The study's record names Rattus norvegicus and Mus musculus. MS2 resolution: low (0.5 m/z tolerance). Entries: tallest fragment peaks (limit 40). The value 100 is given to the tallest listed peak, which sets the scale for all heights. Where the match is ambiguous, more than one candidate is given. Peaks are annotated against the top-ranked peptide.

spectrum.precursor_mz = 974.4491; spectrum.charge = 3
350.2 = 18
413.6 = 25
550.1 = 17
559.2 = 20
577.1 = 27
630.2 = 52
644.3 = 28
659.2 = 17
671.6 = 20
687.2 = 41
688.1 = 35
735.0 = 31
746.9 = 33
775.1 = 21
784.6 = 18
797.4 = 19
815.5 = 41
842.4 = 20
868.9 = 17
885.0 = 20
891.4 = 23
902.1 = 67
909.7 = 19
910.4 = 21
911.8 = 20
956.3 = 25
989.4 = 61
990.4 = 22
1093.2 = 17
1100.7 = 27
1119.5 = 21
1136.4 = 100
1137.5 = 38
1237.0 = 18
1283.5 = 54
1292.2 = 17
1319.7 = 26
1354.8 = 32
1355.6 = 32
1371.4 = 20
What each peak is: -
Peptide: unknown
Observed mass: 2920.325 Da